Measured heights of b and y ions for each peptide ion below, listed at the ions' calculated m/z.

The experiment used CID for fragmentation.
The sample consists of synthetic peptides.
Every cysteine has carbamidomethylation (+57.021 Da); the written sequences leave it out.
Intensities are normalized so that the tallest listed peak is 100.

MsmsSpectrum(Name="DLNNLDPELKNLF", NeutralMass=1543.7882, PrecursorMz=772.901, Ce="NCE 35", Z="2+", mz_array=[229.118, 279.170, 343.161, 382.221, 393.213, 457.204, 488.261, 521.308, 544.803, 570.288, 576.798, 633.820, 634.392, 658.846, 685.315, 690.362, 715.388, 782.368, 860.488, 911.411, 975.515, 1024.495, 1088.599, 1152.589, 1202.642, 1266.632, 1316.684, 1379.717], intensity_array=[1, 1, 1, 1, 1, 4, 1, 8, 1, 11, 2, 22, 22, 4, 13, 100, 1, 1, 19, 3, 11, 8, 2, 6, 1, 6, 1, 1], label=["b2+", "y2+", "b3+", "y6++", "y3+", "b4+", "y8++", "y4+", "y9++", "b5+", "b10++", "b11++", "y5+", "y11++", "b6+", "b12++", "y12++", "b7+", "y7+", "b8+", "y8+", "b9+", "y9+", "b10+", "y10+", "b11+", "y11+", "b12+"])

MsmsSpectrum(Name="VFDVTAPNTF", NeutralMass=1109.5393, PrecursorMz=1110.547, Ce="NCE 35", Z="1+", mz_array=[362.171, 381.177, 461.239, 478.230, 549.267, 562.287, 633.324, 650.314, 730.377, 749.383, 844.420, 864.410, 945.468, 1011.478], intensity_array=[3, 1, 10, 100, 25, 1, 46, 13, 1, 4, 4, 3, 23, 1], label=["b3+", "y3+", "b4+", "y4+", "y5+", "b5+", "b6+", "y6+", "b7+", "y7+", "b8+", "y8+", "b9+", "y9+"])

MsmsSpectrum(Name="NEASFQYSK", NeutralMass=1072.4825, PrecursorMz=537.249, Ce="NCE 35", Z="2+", mz_array=[147.113, 234.145, 244.093, 263.137, 315.130, 336.671, 380.187, 397.208, 402.162, 415.706, 480.227, 525.267, 549.230, 672.335, 677.289, 759.367, 830.404, 840.352, 927.384, 959.447], intensity_array=[1, 4, 37, 1, 20, 1, 1, 10, 8, 1, 2, 8, 1, 19, 3, 51, 100, 3, 2, 1], label=["y1+", "y2+", "b2+", "y4++", "b3+", "y5++", "y6++", "y3+", "b4+", "y7++", "y8++", "y4+", "b5+", "y5+", "b6+", "y6+", "y7+", "b7+", "b8+", "y8+"])

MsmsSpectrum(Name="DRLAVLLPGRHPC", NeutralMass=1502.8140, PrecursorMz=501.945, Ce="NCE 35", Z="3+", mz_array=[179.048, 207.084, 228.632, 272.135, 276.101, 278.166, 285.134, 313.645, 334.708, 362.171, 385.219, 391.250, 413.160, 418.713, 439.777, 456.257, 468.287, 475.255, 524.790, 546.338, 555.325, 560.308, 569.261, 614.867, 616.850, 626.283, 663.394, 668.409, 723.336, 781.493, 836.420, 878.546, 935.567, 949.504, 1048.572, 1091.668], intensity_array=[7, 1, 1, 1, 40, 1, 1, 1, 7, 88, 1, 7, 1, 11, 1, 1, 1, 2, 7, 5, 16, 1, 2, 61, 1, 8, 2, 66, 100, 51, 2, 1, 1, 1, 1, 1], label=["y1+", "y3++", "b4++", "b2+", "y2+", "b5++", "y4++", "y5++", "b6++", "y6++", "b3+", "b7++", "y3+", "y7++", "b8++", "b4+", "b9++", "y8++", "y9++", "b10++", "b5+", "y10++", "y4+", "b11++", "y11++", "y5+", "b12++", "b6+", "y6+", "b7+", "y7+", "b8+", "b9+", "y8+", "y9+", "b10+"])

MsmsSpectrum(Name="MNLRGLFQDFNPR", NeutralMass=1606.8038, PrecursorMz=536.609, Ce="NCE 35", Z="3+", mz_array=[175.119, 246.091, 258.142, 267.145, 272.172, 286.652, 324.659, 343.194, 359.175, 386.215, 388.688, 462.222, 480.758, 515.276, 533.283, 538.271, 547.275, 572.297, 611.805, 625.325, 648.310, 668.827, 681.867, 685.381, 717.353, 738.889, 776.369, 832.450, 923.437, 960.508, 1036.521, 1075.535, 1093.542, 1222.604], intensity_array=[4, 12, 3, 2, 24, 1, 3, 6, 4, 28, 18, 29, 30, 21, 6, 1, 1, 2, 13, 20, 100, 12, 62, 32, 6, 81, 34, 31, 5, 3, 1, 3, 1, 1], label=["y1+", "b2+", "b4++", "y4++", "y2+", "b5++", "y5++", "b6++", "b3+", "y3+", "y6++", "y7++", "b8++", "b4+", "y4+", "b9++", "y9++", "b5+", "b10++", "y10++", "y5+", "b11++", "y11++", "b6+", "b12++", "y12++", "y6+", "b7+", "y7+", "b8+", "y8+", "b9+", "y9+", "b10+"])

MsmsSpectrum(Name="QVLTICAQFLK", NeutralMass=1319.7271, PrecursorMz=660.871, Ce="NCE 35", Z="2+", mz_array=[228.134, 260.197, 341.218, 383.699, 407.265, 440.241, 442.266, 490.765, 535.324, 547.307, 555.350, 606.361, 715.381, 766.392, 786.418, 879.476, 914.476, 980.523, 1061.545, 1093.607, 1174.629, 1192.676], intensity_array=[11, 4, 10, 1, 38, 2, 6, 16, 12, 20, 8, 21, 2, 100, 2, 48, 3, 38, 1, 43, 7, 1], label=["b2+", "y2+", "b3+", "y6++", "y3+", "y7++", "b4+", "y8++", "y4+", "y9++", "b5+", "y5+", "b6+", "y6+", "b7+", "y7+", "b8+", "y8+", "b9+", "y9+", "b10+", "y10+"])

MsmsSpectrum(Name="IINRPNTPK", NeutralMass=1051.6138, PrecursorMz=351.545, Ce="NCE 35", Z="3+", mz_array=[147.113, 173.110, 227.175, 230.132, 244.166, 249.163, 278.658, 341.218, 345.213, 354.711, 356.709, 405.235, 453.761, 459.256, 470.272, 497.319, 556.309, 594.372, 809.463, 826.453], intensity_array=[1, 1, 40, 1, 1, 4, 1, 2, 1, 1, 2, 15, 1, 1, 100, 1, 2, 1, 1, 1], label=["y1+", "y3++", "b2+", "y4++", "y2+", "b4++", "y5++", "b3+", "y3+", "b6++", "y6++", "b7++", "b8++", "y4+", "y8++", "b4+", "y5+", "b5+", "b7+", "y7+"])

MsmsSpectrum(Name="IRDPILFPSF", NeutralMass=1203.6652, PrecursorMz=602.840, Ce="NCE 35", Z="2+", mz_array=[253.118, 270.192, 298.182, 350.171, 385.219, 428.258, 476.784, 482.272, 497.239, 520.300, 546.298, 595.356, 610.324, 708.440, 723.408, 820.460, 855.509, 935.487, 952.561, 1039.594, 1091.588], intensity_array=[5, 1, 1, 75, 1, 2, 7, 1, 37, 17, 1, 8, 1, 36, 1, 3, 100, 2, 1, 3, 1], label=["y2+", "b2+", "b5++", "y3+", "b3+", "b7++", "b8++", "b4+", "y4+", "b9++", "y9++", "b5+", "y5+", "b6+", "y6+", "y7+", "b7+", "y8+", "b8+", "b9+", "y9+"])

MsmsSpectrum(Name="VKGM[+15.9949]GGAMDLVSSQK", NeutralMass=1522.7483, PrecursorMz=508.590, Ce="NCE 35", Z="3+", mz_array=[147.113, 225.121, 228.171, 245.128, 274.656, 275.171, 285.192, 309.157, 331.198, 362.203, 374.678, 388.711, 432.191, 432.228, 449.235, 454.231, 488.733, 489.249, 489.750, 518.261, 538.267, 546.270, 548.304, 581.783, 617.308, 620.289, 648.800, 661.388, 689.329, 712.847, 748.348, 776.415, 863.375, 907.455, 976.459, 978.492, 1035.514, 1075.527, 1239.571, 1249.592], intensity_array=[2, 1, 4, 2, 7, 7, 4, 1, 6, 19, 7, 7, 31, 31, 100, 11, 45, 31, 31, 4, 37, 4, 71, 17, 15, 4, 33, 24, 18, 6, 9, 16, 9, 1, 10, 2, 1, 1, 1, 1], label=["y1+", "y4++", "b2+", "b5++", "y5++", "y2+", "b3+", "b7++", "y6++", "y3+", "b8++", "y7++", "b9++", "b4+", "y4+", "y8++", "b10++", "b5+", "y9++", "y10++", "b11++", "b6+", "y5+", "b12++", "b7+", "y12++", "y13++", "y6+", "b14++", "y14++", "b8+", "y7+", "b9+", "y8+", "b10+", "y9+", "y10+", "b11+", "y12+", "b13+"])

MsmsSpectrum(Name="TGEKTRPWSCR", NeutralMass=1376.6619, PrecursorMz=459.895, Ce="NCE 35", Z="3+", mz_array=[159.076, 168.078, 175.119, 208.611, 211.594, 259.134, 288.119, 335.150, 337.185, 353.160, 385.711, 416.214, 422.182, 431.211, 478.751, 481.735, 517.262, 522.267, 545.782, 602.282, 608.261, 610.304, 638.814, 673.363, 705.314, 770.416, 861.415, 956.495, 1043.527, 1203.557], intensity_array=[11, 1, 3, 1, 1, 1, 6, 2, 19, 13, 1, 3, 11, 17, 1, 86, 2, 2, 100, 11, 5, 95, 61, 3, 26, 1, 1, 1, 1, 1], label=["b2+", "y2++", "y1+", "b4++", "y3++", "b5++", "b3+", "y2+", "b6++", "y5++", "b7++", "b4+", "y3+", "y6++", "b8++", "y7++", "b5+", "b9++", "y8++", "b10++", "y4+", "y9++", "y10++", "b6+", "y5+", "b7+", "y6+", "b8+", "b9+", "b10+"])

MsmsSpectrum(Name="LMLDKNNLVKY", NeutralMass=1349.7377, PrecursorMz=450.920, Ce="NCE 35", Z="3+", mz_array=[182.081, 205.126, 245.132, 261.668, 301.173, 310.176, 318.689, 358.194, 358.216, 375.711, 409.245, 415.215, 439.758, 471.758, 473.243, 497.272, 521.292, 522.329, 553.814, 585.339, 601.338, 619.334, 636.372, 715.381, 750.414, 829.424, 878.509, 942.508, 993.536, 1041.576], intensity_array=[1, 1, 8, 1, 1, 1, 1, 1, 1, 1, 5, 1, 3, 2, 1, 7, 1, 1, 100, 1, 1, 8, 1, 1, 1, 1, 1, 1, 1, 1], label=["y1+", "y3++", "b2+", "y4++", "b5++", "y2+", "y5++", "b6++", "b3+", "y6++", "y3+", "b7++", "y7++", "b8++", "b4+", "y8++", "b9++", "y4+", "y9++", "b10++", "b5+", "y10++", "y5+", "b6+", "y6+", "b7+", "y7+", "b8+", "y8+", "b9+"])

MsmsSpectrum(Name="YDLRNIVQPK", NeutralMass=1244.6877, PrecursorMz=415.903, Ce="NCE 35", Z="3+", mz_array=[147.113, 236.150, 244.166, 274.645, 279.098, 292.692, 331.666, 349.713, 372.224, 388.208, 392.182, 427.764, 437.743, 471.293, 484.306, 501.772, 541.819, 548.283, 550.298, 584.377, 662.326, 698.420, 775.410, 854.521, 874.478, 1002.537], intensity_array=[5, 2, 18, 5, 24, 6, 5, 3, 16, 34, 4, 13, 7, 58, 100, 6, 78, 3, 8, 7, 7, 3, 5, 1, 1, 1], label=["y1+", "y4++", "y2+", "b4++", "b2+", "y5++", "b5++", "y6++", "y3+", "b6++", "b3+", "y7++", "b7++", "y4+", "y8++", "b8++", "y9++", "b4+", "b9++", "y5+", "b5+", "y6+", "b6+", "y7+", "b7+", "b8+"])

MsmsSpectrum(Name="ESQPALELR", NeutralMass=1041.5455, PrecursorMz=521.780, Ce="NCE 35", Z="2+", mz_array=[175.119, 217.082, 288.203, 301.187, 345.140, 349.713, 413.743, 417.246, 442.193, 457.259, 513.230, 530.330, 601.367, 626.314, 698.420, 755.357, 826.478, 868.441, 913.510], intensity_array=[6, 1, 23, 1, 7, 19, 10, 85, 1, 1, 51, 18, 4, 4, 100, 3, 3, 1, 1], label=["y1+", "b2+", "y2+", "y5++", "b3+", "y6++", "y7++", "y3+", "b4+", "y8++", "b5+", "y4+", "y5+", "b6+", "y6+", "b7+", "y7+", "b8+", "y8+"])

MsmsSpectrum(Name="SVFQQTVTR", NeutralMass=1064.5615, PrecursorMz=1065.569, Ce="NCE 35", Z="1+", mz_array=[334.176, 375.235, 462.235, 476.283, 590.293, 604.341, 691.341, 732.400, 790.409, 879.468, 891.457, 978.537], intensity_array=[17, 70, 56, 68, 69, 100, 93, 69, 31, 69, 25, 33], label=["b3+", "y3+", "b4+", "y4+", "b5+", "y5+", "b6+", "y6+", "b7+", "y7+", "b8+", "y8+"])